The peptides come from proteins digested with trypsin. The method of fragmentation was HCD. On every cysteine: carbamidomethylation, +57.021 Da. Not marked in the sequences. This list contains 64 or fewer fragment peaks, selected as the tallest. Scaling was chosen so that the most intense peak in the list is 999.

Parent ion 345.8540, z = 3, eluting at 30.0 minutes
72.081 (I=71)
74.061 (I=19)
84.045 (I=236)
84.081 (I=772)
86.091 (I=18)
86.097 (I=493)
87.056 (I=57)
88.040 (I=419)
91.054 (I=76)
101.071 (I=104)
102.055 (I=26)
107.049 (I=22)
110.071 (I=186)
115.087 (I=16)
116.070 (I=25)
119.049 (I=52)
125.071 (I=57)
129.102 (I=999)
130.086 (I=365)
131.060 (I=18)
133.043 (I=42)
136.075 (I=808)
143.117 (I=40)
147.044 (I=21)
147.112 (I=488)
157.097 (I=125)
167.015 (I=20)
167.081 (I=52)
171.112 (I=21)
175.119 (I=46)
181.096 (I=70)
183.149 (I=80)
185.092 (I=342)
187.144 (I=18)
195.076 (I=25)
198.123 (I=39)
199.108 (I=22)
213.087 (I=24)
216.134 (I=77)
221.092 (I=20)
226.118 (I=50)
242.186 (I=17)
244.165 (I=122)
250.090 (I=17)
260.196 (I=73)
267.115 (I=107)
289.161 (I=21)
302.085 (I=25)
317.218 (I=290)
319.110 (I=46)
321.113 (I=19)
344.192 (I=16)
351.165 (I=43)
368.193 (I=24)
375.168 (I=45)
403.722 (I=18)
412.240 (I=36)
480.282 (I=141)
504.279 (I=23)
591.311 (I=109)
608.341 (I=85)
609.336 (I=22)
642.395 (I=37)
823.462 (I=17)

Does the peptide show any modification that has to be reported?
No modification to report.

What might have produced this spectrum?
* DPSKQYGLK (prob. 99%)

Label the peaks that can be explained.
74.061: y1++; 84.045: imm Q-NH3; 84.081: imm K-NH3; 86.097: imm L/I; 88.040: a1+; 101.071: imm Q; 129.102: y1-H2O+; 130.086: y1-NH3+; 136.075: imm Y; 143.117: internal GL-CO; 147.112: y1+; 171.112: internal GL; 185.092: a2+; 195.076: b2-H2O+; 198.123: internal SK-H2O; 213.087: b2+; 216.134: internal SK; 221.092: internal YG; 242.186: y2-H2O+; 260.196: y2+; 317.218: y3+; 344.192: internal SKQ; 351.165: b6-H2O++; 403.722: y7-NH3++; 412.240: y7++; 480.282: y4+; 591.311: y5-NH3+; 608.341: y5+; 823.462: y7+

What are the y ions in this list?
y1, y2, y3, y4, y5 and y7.

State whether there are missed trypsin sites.
1 in total, after K4.

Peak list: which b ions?
b2.